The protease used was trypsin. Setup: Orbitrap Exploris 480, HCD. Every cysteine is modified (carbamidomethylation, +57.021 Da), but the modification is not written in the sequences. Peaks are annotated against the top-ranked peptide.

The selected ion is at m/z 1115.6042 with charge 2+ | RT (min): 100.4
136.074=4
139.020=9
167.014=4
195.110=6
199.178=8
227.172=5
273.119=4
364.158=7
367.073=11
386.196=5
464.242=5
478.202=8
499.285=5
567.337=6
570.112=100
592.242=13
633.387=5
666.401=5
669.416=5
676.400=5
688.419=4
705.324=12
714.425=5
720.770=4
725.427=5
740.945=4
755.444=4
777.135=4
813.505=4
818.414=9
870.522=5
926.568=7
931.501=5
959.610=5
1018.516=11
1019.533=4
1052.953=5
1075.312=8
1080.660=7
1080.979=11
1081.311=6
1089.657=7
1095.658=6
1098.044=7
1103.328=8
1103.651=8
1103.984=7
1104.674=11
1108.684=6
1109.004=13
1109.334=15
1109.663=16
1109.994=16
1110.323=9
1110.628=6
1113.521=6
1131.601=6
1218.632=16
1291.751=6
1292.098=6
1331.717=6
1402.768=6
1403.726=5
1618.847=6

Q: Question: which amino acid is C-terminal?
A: K = lysine.

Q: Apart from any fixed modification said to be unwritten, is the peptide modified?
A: No, none.

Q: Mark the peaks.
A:
1218.63	y11
592.24	y5
705.32	y6
1018.52	y9
818.41	y7
199.18	a2
478.20	y4
364.16	y3
1331.72	y12
1402.77	y13
1618.85	y15
1131.60	y10
386.20	internal LGTN
931.50	y8
499.29	b5
227.17	b2

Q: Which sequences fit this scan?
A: LLGTNLDTALSLSLLLNNCGK
Match confidence: almost certain
Also possible: none in contention

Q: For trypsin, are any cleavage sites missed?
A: Missed cleavages: none.

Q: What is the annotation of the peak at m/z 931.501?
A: At m/z 931.501: y8, corresponding to the last 8 residues (LLLNNCGK), charge 1+.